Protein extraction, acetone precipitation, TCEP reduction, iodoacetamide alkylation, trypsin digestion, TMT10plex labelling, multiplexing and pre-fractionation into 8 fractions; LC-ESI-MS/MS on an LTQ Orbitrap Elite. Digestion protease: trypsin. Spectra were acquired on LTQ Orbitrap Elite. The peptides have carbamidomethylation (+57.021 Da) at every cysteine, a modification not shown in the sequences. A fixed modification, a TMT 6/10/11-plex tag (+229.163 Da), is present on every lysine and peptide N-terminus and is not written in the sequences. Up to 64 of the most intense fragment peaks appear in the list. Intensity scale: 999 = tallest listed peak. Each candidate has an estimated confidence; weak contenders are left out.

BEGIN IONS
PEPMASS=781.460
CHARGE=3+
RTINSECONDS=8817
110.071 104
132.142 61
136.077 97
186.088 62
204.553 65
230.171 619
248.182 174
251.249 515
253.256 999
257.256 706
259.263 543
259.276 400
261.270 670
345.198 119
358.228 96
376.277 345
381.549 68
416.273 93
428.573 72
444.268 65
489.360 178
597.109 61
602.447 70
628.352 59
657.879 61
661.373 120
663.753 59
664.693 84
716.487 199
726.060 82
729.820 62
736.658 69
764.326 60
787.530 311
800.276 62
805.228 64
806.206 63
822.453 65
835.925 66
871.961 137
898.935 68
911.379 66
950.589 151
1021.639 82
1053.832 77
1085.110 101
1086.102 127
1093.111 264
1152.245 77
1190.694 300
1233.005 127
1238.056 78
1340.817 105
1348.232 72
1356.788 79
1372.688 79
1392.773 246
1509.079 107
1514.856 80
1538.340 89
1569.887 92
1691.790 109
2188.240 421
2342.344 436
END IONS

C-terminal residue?
Lysine [K].

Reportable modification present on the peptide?
No modification to report.

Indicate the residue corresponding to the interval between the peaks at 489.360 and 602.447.
Peak-to-peak difference 113.087; matches leucine or isoleucine (L/I), residue mass 113.084.

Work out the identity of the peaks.
376.277 [y1 +K], 489.360 [y2 +L], 602.447 [y3 +L], 716.487 [y4 +N], 787.530 [y5 +A], 950.589 [y6 +Y], 345.198 [b1 +D], 444.268 [b2 +V], 1190.694 [b6], 661.373 [b7++ +M], 1392.773 [b8 +A], 416.273 [a2], 2342.344 [p], 136.077 [immonium Y], 230.171 [tag ion]

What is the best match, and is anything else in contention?
DVNKFQMAYANLLK 0.99

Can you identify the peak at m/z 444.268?
What appears at m/z 444.268 is b2, namely the first 2 residues (DV), charge 1+.